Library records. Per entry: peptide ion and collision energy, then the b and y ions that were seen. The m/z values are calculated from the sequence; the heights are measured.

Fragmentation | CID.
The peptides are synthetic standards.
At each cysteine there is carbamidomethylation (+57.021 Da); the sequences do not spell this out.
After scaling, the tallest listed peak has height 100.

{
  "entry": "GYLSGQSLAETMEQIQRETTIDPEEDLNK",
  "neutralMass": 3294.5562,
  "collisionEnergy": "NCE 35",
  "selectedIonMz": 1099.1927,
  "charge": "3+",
  "peaks": [[844.405, 100, "y7"], [1245.587, 89, "y21^2+"], [1481.701, 83, "y26^2+"], [959.432, 76, "y8"], [1345.645, 71, "y23^2+"], [1438.185, 60, "y25^2+"], [1210.068, 49, "y20^2+"], [1072.516, 42, "y9"], [1302.129, 41, "y22^2+"], [1145.547, 36, "y19^2+"], [1226.587, 32, "b22^2+"], [1409.674, 23, "y24^2+"], [1169.073, 20, "b21^2+"], [1173.563, 19, "y10"], [780.381, 16, "y13^2+"], [1062.007, 16, "b19^2+"], [964.982, 15, "y16^2+"], [1011.483, 12, "b18^2+"], [900.952, 11, "y15^2+"], [946.962, 11, "b17^2+"], [1274.611, 11, "y11"], [877.441, 8, "b9"], [1006.484, 8, "b10"], [1403.654, 8, "y12"], [806.404, 7, "b8"], [1029.503, 7, "y17^2+"], [1112.531, 7, "b20^2+"], [606.288, 6, "b6"], [1238.572, 6, "b12"], [1538.243, 6, "y27^2+"], [1367.615, 5, "b13"], [1495.673, 5, "b14"], [421.208, 4, "b4"], [618.309, 4, "y5"], [693.320, 4, "b7"], [1608.757, 4, "b15"], [334.176, 3, "b3"], [489.267, 3, "y4"], [747.352, 3, "y6"], [1339.634, 3, "b24^2+"], [1461.669, 3, "b26^2+"], [374.240, 2, "y3"], [587.285, 2, "y10^2+"], [1107.532, 2, "b11"], [1518.211, 2, "b27^2+"], [1575.233, 2, "b28^2+"], [1736.816, 2, "b16"], [478.230, 1, "b5"], [1559.755, 1, "y13"]]
}

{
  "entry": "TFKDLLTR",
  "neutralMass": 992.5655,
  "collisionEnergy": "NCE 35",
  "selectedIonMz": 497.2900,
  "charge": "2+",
  "peaks": [[617.362, 100, "y5"], [373.232, 98, "y6^2+"], [745.457, 84, "y6"], [502.335, 25, "y4"], [446.766, 22, "y7^2+"], [389.251, 17, "y3"], [276.167, 13, "y2"], [249.123, 12, "b2"], [175.119, 7, "y1"], [492.245, 7, "b4"], [605.329, 7, "b5"], [377.218, 5, "b3"], [718.413, 4, "b6"], [819.461, 3, "b7"], [410.234, 1, "b7^2+"], [892.525, 1, "y7"]]
}

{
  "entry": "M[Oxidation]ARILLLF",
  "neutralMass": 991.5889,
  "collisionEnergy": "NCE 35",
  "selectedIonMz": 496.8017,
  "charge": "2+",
  "peaks": [[414.262, 100, "b7^2+"], [827.517, 54, "b7"], [714.433, 47, "b6"], [488.265, 28, "b4"], [166.086, 23, "y1"], [279.170, 23, "y2"], [357.720, 11, "b6^2+"], [392.254, 10, "y3"], [601.349, 9, "b5"], [423.284, 5, "y7^2+"], [375.181, 2, "b3"], [845.561, 2, "y7"]]
}

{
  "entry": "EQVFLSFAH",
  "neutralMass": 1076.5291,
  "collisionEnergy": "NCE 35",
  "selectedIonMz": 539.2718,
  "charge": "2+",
  "peaks": [[461.214, 100, "y4"], [574.298, 50, "y5"], [721.367, 43, "y6"], [374.182, 17, "y3"], [820.435, 17, "y7"], [258.108, 5, "b2"], [410.721, 5, "y7^2+"], [227.114, 3, "y2"], [357.177, 3, "b3"], [617.329, 2, "b5"], [504.245, 1, "b4"]]
}

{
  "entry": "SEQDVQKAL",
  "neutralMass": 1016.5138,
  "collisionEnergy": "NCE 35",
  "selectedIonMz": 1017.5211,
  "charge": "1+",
  "peaks": [[886.427, 100, "b8"], [559.236, 19, "b5"], [687.294, 18, "b6"], [460.167, 9, "b4"], [815.389, 9, "b7"], [558.361, 8, "y5"], [801.446, 6, "y7"], [459.293, 5, "y4"], [331.234, 4, "y3"], [345.140, 3, "b3"], [673.388, 3, "y6"]]
}

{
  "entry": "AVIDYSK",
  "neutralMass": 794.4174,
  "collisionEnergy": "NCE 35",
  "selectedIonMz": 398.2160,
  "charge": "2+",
  "peaks": [[625.319, 100, "y5"], [171.113, 27, "b2"], [512.235, 10, "y4"], [284.197, 4, "b3"], [313.163, 4, "y5^2+"]]
}

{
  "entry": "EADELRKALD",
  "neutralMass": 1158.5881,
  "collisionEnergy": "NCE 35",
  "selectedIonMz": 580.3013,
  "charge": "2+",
  "peaks": [[513.783, 100, "b9^2+"], [422.748, 73, "y7^2+"], [515.780, 53, "y9^2+"], [480.261, 40, "y8^2+"], [715.446, 40, "y6"], [457.241, 33, "b8^2+"], [842.437, 27, "b7"], [913.474, 27, "b8"], [358.227, 20, "y6^2+"], [446.261, 20, "y4"], [558.241, 20, "b5"], [602.362, 20, "y5"], [714.342, 20, "b6"], [844.489, 20, "y7"], [959.516, 20, "y8"], [247.129, 13, "y2"], [445.157, 7, "b4"]]
}

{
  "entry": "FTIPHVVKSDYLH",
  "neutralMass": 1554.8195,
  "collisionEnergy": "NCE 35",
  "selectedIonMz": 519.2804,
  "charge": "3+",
  "peaks": [[654.359, 100, "y11^2+"], [597.817, 94, "y10^2+"], [704.883, 37, "y12^2+"], [505.295, 35, "b9^2+"], [549.291, 19, "y9^2+"], [249.123, 10, "b2"], [461.779, 7, "b8^2+"], [480.761, 7, "y8^2+"], [634.283, 6, "y5"], [700.882, 6, "b12^2+"], [156.077, 4, "y1"], [431.227, 4, "y7^2+"], [432.224, 4, "y3"], [298.663, 3, "b5^2+"], [381.693, 3, "y6^2+"], [562.809, 3, "b10^2+"], [762.378, 3, "y6"], [861.446, 3, "y7"], [362.207, 2, "b3"], [547.251, 2, "y4"], [596.319, 2, "b5"], [644.340, 2, "b11^2+"], [794.456, 2, "b7"], [960.515, 2, "y8"], [317.645, 1, "y5^2+"], [397.732, 1, "b7^2+"], [459.260, 1, "b4"], [695.388, 1, "b6"]]
}

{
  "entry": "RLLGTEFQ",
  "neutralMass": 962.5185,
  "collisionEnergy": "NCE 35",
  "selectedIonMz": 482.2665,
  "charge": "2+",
  "peaks": [[817.457, 100, "b7"], [670.388, 78, "b6"], [294.145, 55, "y2"], [541.346, 32, "b5"], [383.277, 25, "b3"], [147.076, 24, "y1"], [581.257, 16, "y5"], [423.187, 14, "y3"], [694.341, 14, "y6"], [270.192, 13, "b2"], [409.232, 10, "b7^2+"], [440.298, 6, "b4"], [524.235, 4, "y4"], [271.176, 1, "b5^2+"]]
}

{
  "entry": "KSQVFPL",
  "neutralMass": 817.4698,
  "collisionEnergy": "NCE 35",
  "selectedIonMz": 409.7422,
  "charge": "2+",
  "peaks": [[590.330, 100, "b5"], [229.155, 87, "y2"], [344.193, 29, "b3"], [376.223, 25, "y3"], [443.261, 25, "b4"], [295.668, 2, "b5^2+"], [475.292, 2, "y4"]]
}

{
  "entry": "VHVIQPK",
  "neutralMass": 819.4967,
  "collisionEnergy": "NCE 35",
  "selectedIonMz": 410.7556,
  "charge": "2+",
  "peaks": [[584.377, 100, "y5"], [237.135, 72, "b2"], [361.221, 60, "y6^2+"], [485.308, 28, "y4"], [336.203, 26, "b3"], [244.166, 24, "y2"], [577.346, 20, "b5"], [372.224, 14, "y3"], [337.703, 9, "b6^2+"], [449.287, 8, "b4"], [147.113, 6, "y1"], [289.176, 4, "b5^2+"], [674.398, 4, "b6"], [225.147, 3, "b4^2+"], [292.692, 2, "y5^2+"], [721.436, 2, "y6"]]
}

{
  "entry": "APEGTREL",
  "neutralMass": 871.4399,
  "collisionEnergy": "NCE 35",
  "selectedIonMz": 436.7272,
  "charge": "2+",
  "peaks": [[401.209, 100, "y7^2+"], [704.357, 24, "y6"], [575.315, 22, "y5"], [169.097, 9, "b2"], [298.140, 7, "b3"], [371.180, 4, "b7^2+"], [518.293, 3, "y4"], [417.246, 2, "y3"], [612.310, 2, "b6"], [352.682, 1, "y6^2+"], [741.353, 1, "b7"], [801.410, 1, "y7"]]
}

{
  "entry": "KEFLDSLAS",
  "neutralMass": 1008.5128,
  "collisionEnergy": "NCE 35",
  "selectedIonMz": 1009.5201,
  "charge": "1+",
  "peaks": [[904.477, 100, "b8"], [833.440, 67, "b7"], [633.324, 25, "b5"], [720.356, 9, "b6"], [518.297, 5, "b4"], [605.314, 3, "y6"], [405.213, 2, "b3"], [752.383, 2, "y7"]]
}

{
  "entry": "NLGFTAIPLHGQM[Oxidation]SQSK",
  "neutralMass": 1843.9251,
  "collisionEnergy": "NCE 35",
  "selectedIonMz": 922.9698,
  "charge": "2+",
  "peaks": [[1128.547, 100, "y10"], [1064.589, 28, "b10"], [717.393, 15, "b7"], [781.351, 13, "y7"], [809.406, 12, "y15^2+"], [1241.631, 12, "y11"], [604.309, 7, "b6"], [1312.668, 6, "y12"], [1413.715, 5, "y13"], [707.361, 4, "y13^2+"], [849.917, 3, "b16^2+"], [865.948, 3, "y16^2+"], [449.235, 2, "y4"], [516.251, 2, "y9^2+"], [533.272, 2, "b5"], [564.777, 2, "y10^2+"], [596.271, 2, "y5"], [1121.610, 2, "b11"], [1249.669, 2, "b12"], [285.156, 1, "b3"], [432.224, 1, "b4"], [621.319, 1, "y11^2+"], [656.838, 1, "y12^2+"], [1396.704, 1, "b13"], [1617.805, 1, "y15"]]
}